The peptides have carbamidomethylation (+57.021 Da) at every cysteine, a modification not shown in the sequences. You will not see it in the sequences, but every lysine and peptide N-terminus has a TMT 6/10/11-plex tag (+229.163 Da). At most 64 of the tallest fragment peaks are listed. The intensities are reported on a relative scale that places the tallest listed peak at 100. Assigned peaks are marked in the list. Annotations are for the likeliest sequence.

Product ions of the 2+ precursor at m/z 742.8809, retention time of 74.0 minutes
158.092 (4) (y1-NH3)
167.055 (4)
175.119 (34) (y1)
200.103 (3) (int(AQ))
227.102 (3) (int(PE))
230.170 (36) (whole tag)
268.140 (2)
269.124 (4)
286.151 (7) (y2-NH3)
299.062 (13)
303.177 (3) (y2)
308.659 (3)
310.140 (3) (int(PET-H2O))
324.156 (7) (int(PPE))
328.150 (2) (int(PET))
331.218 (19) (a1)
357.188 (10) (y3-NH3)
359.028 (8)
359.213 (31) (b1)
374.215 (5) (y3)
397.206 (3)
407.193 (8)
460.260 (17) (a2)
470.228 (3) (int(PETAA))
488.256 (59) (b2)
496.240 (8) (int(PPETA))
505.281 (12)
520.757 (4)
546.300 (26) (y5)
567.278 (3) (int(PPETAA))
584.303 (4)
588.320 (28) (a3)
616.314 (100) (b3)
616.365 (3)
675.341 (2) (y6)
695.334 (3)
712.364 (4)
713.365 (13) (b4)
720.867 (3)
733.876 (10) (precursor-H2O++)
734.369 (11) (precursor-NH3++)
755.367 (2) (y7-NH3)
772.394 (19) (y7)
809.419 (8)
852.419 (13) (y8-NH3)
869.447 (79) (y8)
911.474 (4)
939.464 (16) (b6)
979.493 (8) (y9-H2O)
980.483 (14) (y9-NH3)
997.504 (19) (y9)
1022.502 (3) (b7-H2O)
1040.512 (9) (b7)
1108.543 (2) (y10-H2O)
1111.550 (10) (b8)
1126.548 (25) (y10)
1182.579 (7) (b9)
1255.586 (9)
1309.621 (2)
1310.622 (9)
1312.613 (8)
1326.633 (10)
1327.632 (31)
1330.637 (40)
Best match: EEQPPETAAQR, 0.99
Molecular formula: C59[13C]4H102N17[15N]O23
Calculated mass: 1483.7470 Da
Precursor error: +0.2 ppm
Explained intensity: 78%
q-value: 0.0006
Protein: ERO1-like protein alpha (ERO1A, Q96HE7)
Species: Homo sapiens
Residues whose order the peaks leave open: none

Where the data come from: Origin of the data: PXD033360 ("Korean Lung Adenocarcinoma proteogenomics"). The sample was sourced from Homo sapiens. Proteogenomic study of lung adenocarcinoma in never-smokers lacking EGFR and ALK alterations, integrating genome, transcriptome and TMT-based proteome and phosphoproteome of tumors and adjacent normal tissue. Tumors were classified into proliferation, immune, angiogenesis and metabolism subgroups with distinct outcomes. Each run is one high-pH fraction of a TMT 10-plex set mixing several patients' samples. Conditions of this sample: material: lung tissue; clinical group: never-smoker lung adenocarcinoma without EGFR or ALK alteration; extract: tryptic peptides, high-pH reversed-phase fraction, global proteome; fraction: 10. Proteins were subjected to digestion with trypsin. The peptide ions were fragmented by HCD; the mass spectrometer was Q Exactive.